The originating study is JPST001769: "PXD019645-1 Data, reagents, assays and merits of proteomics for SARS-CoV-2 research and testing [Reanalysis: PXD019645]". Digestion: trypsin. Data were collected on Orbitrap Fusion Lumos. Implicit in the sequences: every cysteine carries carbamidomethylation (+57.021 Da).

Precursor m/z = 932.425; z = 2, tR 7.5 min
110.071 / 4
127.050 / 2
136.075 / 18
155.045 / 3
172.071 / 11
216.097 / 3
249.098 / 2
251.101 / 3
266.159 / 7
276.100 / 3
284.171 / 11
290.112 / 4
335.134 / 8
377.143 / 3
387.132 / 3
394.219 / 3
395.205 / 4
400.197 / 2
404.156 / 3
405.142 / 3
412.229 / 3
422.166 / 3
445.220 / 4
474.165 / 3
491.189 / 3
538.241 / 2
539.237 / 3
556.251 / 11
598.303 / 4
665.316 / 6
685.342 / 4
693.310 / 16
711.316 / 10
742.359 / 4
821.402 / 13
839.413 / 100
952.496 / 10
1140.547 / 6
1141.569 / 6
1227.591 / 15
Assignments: 284.171: y2 | 412.229: y3 | 598.303: y4 | 685.342: y5 | 742.359: y6 | 839.413: y7 | 952.496: y8 | 1227.591: y11 | 172.071: b2 | 335.134: b3 | 422.166: b4 | 266.159: y2-18 | 394.219: y3-18 | 395.205: y3-17 | 821.402: y7-18 | 155.045: b2-17 | 404.156: b4-18 | 405.142: b4-17 | 491.189: b5-18 | 216.097: int. SQ | 251.101: int. YS | 276.100: int. SGM | 539.237: int. SWQH | 556.251: int. PGSWQ | 693.310: int. PGSWQH | 110.071: imm. H | 136.075: imm. Y
What it could be:
* GNYSSQSGMIPGSWQHK (confident)
PTMs: none | Chemical formula: C80H118N24O26S | Calculated monoisotopic mass: 1862.8370 Da | Intensity explained: 84% | Neutral mass: 1862.835 Da | Order not fixed by the main ion series: G1-N2, S5-Q6, S7-M9, H16-K17